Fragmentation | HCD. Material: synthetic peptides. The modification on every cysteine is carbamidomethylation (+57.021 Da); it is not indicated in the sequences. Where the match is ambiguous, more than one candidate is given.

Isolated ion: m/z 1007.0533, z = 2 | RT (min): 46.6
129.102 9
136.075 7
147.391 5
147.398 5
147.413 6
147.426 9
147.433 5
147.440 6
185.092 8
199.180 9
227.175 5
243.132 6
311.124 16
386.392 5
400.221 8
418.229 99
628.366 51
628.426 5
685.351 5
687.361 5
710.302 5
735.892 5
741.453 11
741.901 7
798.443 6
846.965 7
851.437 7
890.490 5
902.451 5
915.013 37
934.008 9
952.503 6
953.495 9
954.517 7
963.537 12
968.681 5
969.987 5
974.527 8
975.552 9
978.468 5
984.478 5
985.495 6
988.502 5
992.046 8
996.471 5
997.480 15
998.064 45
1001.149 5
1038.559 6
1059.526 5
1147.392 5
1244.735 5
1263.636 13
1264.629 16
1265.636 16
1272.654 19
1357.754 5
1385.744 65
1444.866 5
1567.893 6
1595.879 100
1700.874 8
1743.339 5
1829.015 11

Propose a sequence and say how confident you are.
SPPTGESILRYALPIPSSK, probability 99%

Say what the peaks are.
- b15, 1595.879
- y4, 418.229
- b13, 1385.744
- y6, 628.366
- y17(2+), 915.013
- b12, 1272.654
- y18(2+), 963.537
- y7, 741.453
- y17, 1829.015
- internal-IL-28, 199.180
- b18(2+), 934.008
- y1-18, 129.102
- y9, 975.552
- b2, 185.092
- y4-18, 400.221
- b14(2+), 741.901
- b16(2+), 846.965
- immonium Y, 136.075
- a15, 1567.893
- b15(2+), 798.443
- b10, 1038.559
- internal-IL, 227.175
- y11, 1244.735
- b17(2+), 890.490
- a13, 1357.754

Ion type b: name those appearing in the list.
b2, b10, b12, b13, b14, b15, b16, b17 and b18.